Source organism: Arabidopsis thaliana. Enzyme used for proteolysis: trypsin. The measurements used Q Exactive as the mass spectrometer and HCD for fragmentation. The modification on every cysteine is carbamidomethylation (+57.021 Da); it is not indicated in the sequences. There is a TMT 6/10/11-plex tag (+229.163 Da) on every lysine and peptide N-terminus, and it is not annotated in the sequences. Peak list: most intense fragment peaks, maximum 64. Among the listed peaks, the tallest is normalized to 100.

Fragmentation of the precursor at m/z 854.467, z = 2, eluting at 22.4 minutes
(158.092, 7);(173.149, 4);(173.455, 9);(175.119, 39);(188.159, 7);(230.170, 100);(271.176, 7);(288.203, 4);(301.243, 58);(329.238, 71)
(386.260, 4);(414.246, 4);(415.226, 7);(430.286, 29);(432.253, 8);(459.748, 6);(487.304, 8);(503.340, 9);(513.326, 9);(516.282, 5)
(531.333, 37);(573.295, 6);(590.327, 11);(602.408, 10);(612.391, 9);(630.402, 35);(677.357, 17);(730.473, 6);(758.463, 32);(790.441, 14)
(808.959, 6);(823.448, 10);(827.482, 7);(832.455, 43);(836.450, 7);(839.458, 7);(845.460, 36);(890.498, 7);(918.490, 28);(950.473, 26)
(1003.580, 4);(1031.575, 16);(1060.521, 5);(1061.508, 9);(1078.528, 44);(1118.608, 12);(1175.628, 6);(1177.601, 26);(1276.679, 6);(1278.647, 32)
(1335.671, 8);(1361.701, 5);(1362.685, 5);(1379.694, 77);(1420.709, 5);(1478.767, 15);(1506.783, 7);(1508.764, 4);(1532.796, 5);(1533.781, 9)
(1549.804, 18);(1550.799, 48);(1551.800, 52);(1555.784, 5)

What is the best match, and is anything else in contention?
VTTVQCLSGTGSLR
Estimated probability: 0.99

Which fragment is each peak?
intact tag 230.170 | y13 1379.694 | b1 329.238 | a1 301.243 | y10 1078.528 | y1 175.119 | b3 531.333 | p-18^2 845.460 | b4 630.402 | b5 758.463 | y12 1278.647 | b2 430.286 | b6 918.490 | y9 950.473 | y11 1177.601 | y7 677.357 | b7 1031.575 | y8 790.441 | b8 1118.608 | y6 590.327 | a4 602.408 | b4-18 612.391 | y10-17 1061.508 | b3-18 513.326 | a3 503.340 | y4 432.253 | a6 890.498 | y2-17 271.176 | y1-17 158.092 | y4-17 415.226 | b10 1276.679 | y6-17 573.295 | b9 1175.628 | y5-17 516.282 | y10-18 1060.521 | y2 288.203 | y4-18 414.246 | a7 1003.580

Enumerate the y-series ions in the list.
y1, y2, y4, y6, y7, y8, y9, y10, y11, y12 and y13.

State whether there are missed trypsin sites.
Count: 0.